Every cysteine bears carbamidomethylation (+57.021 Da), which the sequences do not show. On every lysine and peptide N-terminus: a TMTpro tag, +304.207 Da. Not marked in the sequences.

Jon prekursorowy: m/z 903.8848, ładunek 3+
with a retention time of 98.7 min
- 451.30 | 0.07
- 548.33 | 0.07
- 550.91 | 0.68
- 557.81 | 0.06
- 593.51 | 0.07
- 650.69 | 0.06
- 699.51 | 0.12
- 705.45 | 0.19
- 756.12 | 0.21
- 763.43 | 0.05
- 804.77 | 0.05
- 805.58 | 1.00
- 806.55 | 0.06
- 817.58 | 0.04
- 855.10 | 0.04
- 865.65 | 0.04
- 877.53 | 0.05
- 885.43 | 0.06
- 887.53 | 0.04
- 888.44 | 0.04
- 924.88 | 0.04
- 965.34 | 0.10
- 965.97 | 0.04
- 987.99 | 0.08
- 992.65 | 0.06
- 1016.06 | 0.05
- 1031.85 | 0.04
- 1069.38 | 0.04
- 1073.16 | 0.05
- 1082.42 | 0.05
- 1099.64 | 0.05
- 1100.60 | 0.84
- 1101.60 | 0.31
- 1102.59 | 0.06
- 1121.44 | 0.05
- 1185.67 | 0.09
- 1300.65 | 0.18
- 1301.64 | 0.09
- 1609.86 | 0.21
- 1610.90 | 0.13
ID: LVN[Deamidated]QQLLADPLVPPQLTIK
Certainty: tentative, 55%
Alternatives: LVNQQ[Deamidated]LLADPLVPPQLTIK (speculative, 15%); LVNQ[Deamidated]QLLADPLVPPQLTIK (speculative, 15%)
Localization is not certain.
From protein: NADH-ubiquinone oxidoreductase 75 kDa subunit, mitochondrial (NDUFS1, P28331)
Peaks accounted for, taking the likeliest candidate:
- 451.30 | 0.07 y1+
- 548.33 | 0.07 unknown
- 550.91 | 0.68 y7++
- 557.81 | 0.06 b7++
- 593.51 | 0.07 unknown
- 650.69 | 0.06 unknown
- 699.51 | 0.12 b10++
- 705.45 | 0.19 y10++
- 756.12 | 0.21 b11++
- 763.43 | 0.05 y11++
- 804.77 | 0.05 unknown
- 805.58 | 1.00 b12++
- 806.55 | 0.06 unknown
- 817.58 | 0.04 unknown
- 855.10 | 0.04 y13++
- 865.65 | 0.04 unknown
- 877.53 | 0.05 unknown
- 885.43 | 0.06 unknown
- 887.53 | 0.04 unknown
- 888.44 | 0.04 unknown
- 924.88 | 0.04 unknown
- 965.34 | 0.10 unknown
- 965.97 | 0.04 unknown
- 987.99 | 0.08 unknown
- 992.65 | 0.06 unknown
- 1016.06 | 0.05 unknown
- 1031.85 | 0.04 unknown
- 1069.38 | 0.04 unknown
- 1073.16 | 0.05 unknown
- 1082.42 | 0.05 unknown
- 1099.64 | 0.05 unknown
- 1100.60 | 0.84 y7+
- 1101.60 | 0.31 y7+ iso1
- 1102.59 | 0.06 unknown
- 1121.44 | 0.05 unknown
- 1185.67 | 0.09 b8+
- 1300.65 | 0.18 b9+
- 1301.64 | 0.09 b9+ iso1
- 1609.86 | 0.21 b12+
- 1610.90 | 0.13 b12+ iso1

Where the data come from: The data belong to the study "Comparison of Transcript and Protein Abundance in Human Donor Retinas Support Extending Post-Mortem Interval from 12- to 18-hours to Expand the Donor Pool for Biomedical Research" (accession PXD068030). The sample is from Homo sapiens. The digest was prepared with trypsin. Instrument = Orbitrap Eclipse; fragmentation = CID. Fragment masses are of low resolution, good to about 0.5 m/z.